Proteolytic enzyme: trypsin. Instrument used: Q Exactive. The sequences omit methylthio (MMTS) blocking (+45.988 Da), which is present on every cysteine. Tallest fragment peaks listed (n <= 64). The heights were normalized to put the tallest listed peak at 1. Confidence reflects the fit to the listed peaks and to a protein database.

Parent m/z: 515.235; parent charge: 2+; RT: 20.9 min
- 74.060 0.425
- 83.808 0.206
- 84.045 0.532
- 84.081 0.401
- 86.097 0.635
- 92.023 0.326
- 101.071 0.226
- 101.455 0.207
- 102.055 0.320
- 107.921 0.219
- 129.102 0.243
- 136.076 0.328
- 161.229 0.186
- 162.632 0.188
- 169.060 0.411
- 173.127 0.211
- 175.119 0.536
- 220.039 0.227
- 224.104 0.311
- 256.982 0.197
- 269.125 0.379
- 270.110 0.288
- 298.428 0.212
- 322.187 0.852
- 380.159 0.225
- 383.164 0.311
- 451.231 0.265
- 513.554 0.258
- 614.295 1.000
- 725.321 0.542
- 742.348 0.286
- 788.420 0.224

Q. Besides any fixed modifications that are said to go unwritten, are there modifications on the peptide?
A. None.

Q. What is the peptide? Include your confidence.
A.
1. EGTQYEFR 99%

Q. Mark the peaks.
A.
175.12 → y1
322.19 → y2
451.23 → y3
614.30 → y4
742.35 → y5
725.32 → y5-NH3
169.06 → b2-H2O
270.11 → b3-H2O
102.06 → a1
74.06 → immonium T
84.05 → immonium E-H2O
101.07 → immonium Q
136.08 → immonium Y

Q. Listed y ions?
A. y1, y2, y3, y4 and y5.